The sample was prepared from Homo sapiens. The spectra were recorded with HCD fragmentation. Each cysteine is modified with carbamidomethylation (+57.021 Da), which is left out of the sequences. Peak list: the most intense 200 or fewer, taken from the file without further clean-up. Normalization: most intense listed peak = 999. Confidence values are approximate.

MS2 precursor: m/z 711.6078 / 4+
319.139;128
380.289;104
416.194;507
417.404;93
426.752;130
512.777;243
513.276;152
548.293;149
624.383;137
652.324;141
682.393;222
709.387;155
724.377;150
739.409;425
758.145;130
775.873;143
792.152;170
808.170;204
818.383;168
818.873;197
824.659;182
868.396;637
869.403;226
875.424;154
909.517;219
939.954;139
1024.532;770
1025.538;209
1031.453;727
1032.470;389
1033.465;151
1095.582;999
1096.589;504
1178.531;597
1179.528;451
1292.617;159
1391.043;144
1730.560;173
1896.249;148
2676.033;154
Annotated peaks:
319.14,y2+ +HY
416.19,y3+ +P
652.32,y5+ +VH
868.40,y7+ +SE
1031.45,y8+ +Y
1178.53,y9+ +F
818.38,y14++
682.39,b6+
739.41,b7+ +G
426.75,b8++ +L
909.52,b9+ +G
1024.53,b10+ +D
512.78,b10++
1095.58,b11+ +A
548.29,b11++
624.38,internal PIRTVG
513.28,b10++ iso1
869.40,y7+ iso1
1025.54,b10+ iso1
1096.59,b11+ iso1
1179.53,y9+ iso1
Proposed peptide: DPIRTVGLGDAISAEGLFYSEVHPHY (confidence 0.99)
Molecular formula: C129H191N33O40 | Intensity explained: 71% | Backbone bonds with an ion: 13 of 25 | Protein: ADP-dependent glucokinase (ADPGK, Q9BRR6) | Residues: 472-497